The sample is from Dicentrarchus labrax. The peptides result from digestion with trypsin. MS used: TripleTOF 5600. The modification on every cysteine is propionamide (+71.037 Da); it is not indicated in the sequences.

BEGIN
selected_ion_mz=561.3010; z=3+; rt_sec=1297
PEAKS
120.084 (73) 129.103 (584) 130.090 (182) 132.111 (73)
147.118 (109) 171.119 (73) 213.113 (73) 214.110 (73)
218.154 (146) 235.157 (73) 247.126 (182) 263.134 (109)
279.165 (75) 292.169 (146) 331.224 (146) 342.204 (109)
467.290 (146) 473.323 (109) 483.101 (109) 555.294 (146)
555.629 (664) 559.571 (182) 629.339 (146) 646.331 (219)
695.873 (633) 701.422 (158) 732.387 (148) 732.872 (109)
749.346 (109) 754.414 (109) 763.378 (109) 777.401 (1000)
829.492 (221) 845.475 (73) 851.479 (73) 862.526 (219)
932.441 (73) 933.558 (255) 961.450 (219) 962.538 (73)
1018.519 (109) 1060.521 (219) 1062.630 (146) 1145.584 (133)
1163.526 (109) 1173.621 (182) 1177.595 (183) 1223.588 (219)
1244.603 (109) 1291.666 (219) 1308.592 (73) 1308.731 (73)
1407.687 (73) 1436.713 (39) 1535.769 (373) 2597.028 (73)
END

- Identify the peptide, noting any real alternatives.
  KYVNDEAFIRDIAK, probability 99%

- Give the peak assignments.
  {"y2": 218.154, "y7": 862.526, "y8": 933.558, "y11": 1291.666, "y11^2+": 646.331, "y12^2+": 695.873, "y13^2+": 777.401, "b2": 292.169, "b6": 749.346, "b12^2+": 732.872, "b13": 1535.769, "y1-H2O": 129.103, "y7-NH3": 845.475, "precursor-H2O^3+": 555.294, "precursor-NH3^3+": 555.629}

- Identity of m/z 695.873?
  m/z 695.873 is due to y12^2+, that is, the last 12 residues (VNDEAFIRDIAK), charge 2+.

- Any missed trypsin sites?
  missed=2; after K1 and R10.